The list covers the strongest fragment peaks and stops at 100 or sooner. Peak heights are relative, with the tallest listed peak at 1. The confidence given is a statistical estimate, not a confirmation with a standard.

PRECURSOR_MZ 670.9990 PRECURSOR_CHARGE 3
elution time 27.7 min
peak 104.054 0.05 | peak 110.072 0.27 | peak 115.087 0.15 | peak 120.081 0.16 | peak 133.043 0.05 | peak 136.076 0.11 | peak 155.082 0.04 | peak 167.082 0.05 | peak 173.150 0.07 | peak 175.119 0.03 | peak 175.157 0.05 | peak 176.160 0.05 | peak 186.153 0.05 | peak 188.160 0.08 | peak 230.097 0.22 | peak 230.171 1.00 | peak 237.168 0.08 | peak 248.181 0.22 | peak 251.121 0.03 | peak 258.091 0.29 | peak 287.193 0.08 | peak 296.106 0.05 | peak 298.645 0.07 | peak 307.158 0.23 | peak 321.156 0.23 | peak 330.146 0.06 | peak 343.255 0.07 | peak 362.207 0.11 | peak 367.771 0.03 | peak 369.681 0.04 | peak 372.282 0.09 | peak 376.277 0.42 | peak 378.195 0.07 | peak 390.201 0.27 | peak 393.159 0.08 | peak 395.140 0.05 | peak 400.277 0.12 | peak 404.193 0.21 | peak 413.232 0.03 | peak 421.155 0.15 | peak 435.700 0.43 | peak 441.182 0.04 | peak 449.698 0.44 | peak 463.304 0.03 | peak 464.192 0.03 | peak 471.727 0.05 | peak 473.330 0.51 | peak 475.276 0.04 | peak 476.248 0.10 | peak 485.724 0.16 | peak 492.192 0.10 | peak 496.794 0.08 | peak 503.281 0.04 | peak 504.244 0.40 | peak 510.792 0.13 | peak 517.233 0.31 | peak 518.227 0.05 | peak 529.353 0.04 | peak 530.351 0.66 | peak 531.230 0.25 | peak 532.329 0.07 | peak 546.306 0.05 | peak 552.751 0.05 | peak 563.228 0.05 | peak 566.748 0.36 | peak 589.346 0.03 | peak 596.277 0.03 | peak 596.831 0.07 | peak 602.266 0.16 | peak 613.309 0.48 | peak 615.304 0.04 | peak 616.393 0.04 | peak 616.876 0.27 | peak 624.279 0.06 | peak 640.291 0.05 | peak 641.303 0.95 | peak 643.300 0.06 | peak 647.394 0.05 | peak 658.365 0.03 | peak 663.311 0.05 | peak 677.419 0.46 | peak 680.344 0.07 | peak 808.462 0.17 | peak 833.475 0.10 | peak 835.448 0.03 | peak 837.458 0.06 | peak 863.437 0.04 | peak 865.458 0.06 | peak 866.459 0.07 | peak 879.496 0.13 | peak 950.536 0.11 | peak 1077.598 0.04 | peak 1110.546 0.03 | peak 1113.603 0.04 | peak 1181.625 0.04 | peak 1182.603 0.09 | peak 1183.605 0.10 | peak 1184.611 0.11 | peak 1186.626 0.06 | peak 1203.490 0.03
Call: [TMT6plex]-C[Carbamidomethyl]NHPC[Carbamidomethyl]YAAMFGPK[TMT6plex]
Probability correct: 99%
Lower-ranked matches: n/a
Monoisotopic mass: 2009.9680 Da
Mass error: +3.6 ppm
Matched intensity: 64%
Bonds covered: 12 of 12
Taxon: Homo sapiens
Precursor neutral mass: 2009.975 Da
Specificity: one end was not made by the enzyme
Marked peaks:
- immonium M, 104.05
- immonium H, 110.07
- immonium F, 120.08
- immonium C(cam), 133.04
- immonium Y, 136.08
- internal-GP, 155.08
- internal-PC[Carbamidomethyl]-28, 230.10
- tag ion, 230.17
- y2^2, 237.17
- internal-PC[Carbamidomethyl], 258.09
- b3^2, 321.16
- a1, 362.21
- b4^2, 369.68
- y1, 376.28
- b1, 390.20
- internal-C[Carbamidomethyl]YA, 395.14
- internal-PC[Carbamidomethyl]Y, 421.16
- b5-17^2, 441.18
- b5^2, 449.70
- y2, 473.33
- a2, 476.25
- internal-PC[Carbamidomethyl]YA, 492.19
- b2, 504.24
- y3, 530.35
- b6^2, 531.23
- internal-PC[Carbamidomethyl]YAA, 563.23
- b7^2, 566.75
- b8^2, 602.27
- a3, 613.31
- b3-17, 624.28
- b3, 641.30
- y4, 677.42
- y5, 808.46
- y6, 879.50
- y7, 950.54
- y8, 1113.60

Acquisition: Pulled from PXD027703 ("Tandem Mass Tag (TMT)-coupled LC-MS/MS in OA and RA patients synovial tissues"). Organism of origin: Homo sapiens. Conditions of this sample: run type: fraction series; material: synovial tissue; mixed groups: rheumatoid arthritis pools and osteoarthritis pools; extract: high pH reversed-phase peptide fraction. Protease used: trypsin. The fragmentation method was HCD, and the measurements were made on Q Exactive.